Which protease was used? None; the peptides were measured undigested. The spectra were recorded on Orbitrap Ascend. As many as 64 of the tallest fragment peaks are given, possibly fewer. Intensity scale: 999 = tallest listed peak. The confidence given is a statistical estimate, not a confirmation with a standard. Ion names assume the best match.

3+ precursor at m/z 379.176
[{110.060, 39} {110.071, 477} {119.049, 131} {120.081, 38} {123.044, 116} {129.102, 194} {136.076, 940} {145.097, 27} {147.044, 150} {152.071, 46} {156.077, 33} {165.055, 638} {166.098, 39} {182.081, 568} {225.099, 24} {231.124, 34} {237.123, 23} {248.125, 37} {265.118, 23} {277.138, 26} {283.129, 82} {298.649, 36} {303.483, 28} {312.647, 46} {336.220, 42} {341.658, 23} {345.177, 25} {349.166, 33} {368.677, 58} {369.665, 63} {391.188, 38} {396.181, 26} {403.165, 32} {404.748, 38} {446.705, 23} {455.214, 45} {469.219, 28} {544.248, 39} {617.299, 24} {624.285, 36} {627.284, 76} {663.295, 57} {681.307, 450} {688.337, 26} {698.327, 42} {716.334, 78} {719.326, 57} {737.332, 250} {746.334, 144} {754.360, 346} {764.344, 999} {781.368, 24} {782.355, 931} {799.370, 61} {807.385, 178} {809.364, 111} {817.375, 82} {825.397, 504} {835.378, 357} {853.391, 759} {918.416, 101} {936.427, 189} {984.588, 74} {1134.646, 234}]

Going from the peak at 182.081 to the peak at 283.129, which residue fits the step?
A difference of 101.048 is observed; it matches threonine (T), residue mass 101.048.

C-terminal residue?
Tyrosine, Y.

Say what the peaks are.
182.08 -> y1 +Y; 283.13 -> y2 +T; 455.21 -> y4 +TA; 225.10 -> b2 +HS; 248.13 -> b4++ +RN; 624.29 -> b5 +E; 312.65 -> b5++; 681.31 -> b6 +G; 782.36 -> b7 +T; 853.39 -> b8 +A; 265.12 -> y2-H2O; 663.30 -> b6-H2O; 764.34 -> b7-H2O; 835.38 -> b8-H2O; 936.43 -> b9-H2O; 754.36 -> a7; 825.40 -> a8; 110.07 -> imm H; 136.08 -> imm Y

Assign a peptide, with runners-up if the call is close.
HSRNEGTATY (confidence 99%)

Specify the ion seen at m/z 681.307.
Peak m/z 681.307 -> b6: the first 6 residues (HSRNEG), charge 1+.

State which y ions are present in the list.
y1, y2 and y4.

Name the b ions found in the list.
b2, b4, b5, b6, b7 and b8.